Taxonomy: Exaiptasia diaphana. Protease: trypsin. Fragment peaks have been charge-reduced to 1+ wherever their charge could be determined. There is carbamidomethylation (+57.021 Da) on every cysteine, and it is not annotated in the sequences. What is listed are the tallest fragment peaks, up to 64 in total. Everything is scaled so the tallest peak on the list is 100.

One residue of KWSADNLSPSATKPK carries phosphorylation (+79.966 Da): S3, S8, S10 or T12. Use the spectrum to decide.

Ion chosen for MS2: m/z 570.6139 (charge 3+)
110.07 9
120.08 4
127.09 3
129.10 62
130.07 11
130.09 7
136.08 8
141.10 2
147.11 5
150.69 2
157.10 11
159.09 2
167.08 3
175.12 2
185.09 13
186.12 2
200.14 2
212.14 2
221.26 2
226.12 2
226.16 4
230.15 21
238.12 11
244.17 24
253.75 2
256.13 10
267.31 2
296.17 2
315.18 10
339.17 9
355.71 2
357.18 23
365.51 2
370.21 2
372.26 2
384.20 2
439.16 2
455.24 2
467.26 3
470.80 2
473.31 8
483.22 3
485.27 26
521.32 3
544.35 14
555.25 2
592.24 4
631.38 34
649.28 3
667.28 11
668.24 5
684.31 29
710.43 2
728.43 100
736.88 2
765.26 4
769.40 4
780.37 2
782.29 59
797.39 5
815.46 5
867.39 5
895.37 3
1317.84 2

The modification lies on S3, hence KWS(+79.97)ADNLSPSATKPK. The site that agrees with b(5) at 668.24, b(6) at 782.29 and y(8) at 815.46 is S3 and not S8. What is seen for y(6) at 631.38, y(7) at 728.43 and b(6) at 782.29 fits S3 and does not fit S10. y(6) at 631.38, y(7) at 728.43 and b(6) at 782.29 will fit S3 but will not fit T12.

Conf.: secure, 99%
Explained peaks: y(1) (147.11); y(2) (244.17); y(3) (372.26); y(4) (473.31); y(5) (544.35); y(6) (631.38); y(7) (728.43); y(8) (815.46); b(2) (315.18); b(5) (668.24); b(6) (782.29); b(7) (895.37); y(1)-H2O (129.10); y(1)-NH3 (130.09); y(2)-H2O (226.16); y(7)-H2O (710.43); y(7)-H2O++ (355.71); b(3)-H3PO4 (384.20); b(4)-H3PO4 (455.24); b(6)-H3PO4 (684.31); b(6)-NH3 (765.26); b(7)-H3PO4 (797.39); int. SP-CO (157.10); int. SP-H2O (167.08); int. SP (185.09); int. TK-H2O (212.14); int. TK (230.15); int. PSA-H2O (238.12); int. PSA (256.13); int. PSAT (357.18); int. PSATK (485.27); immonium W (159.09)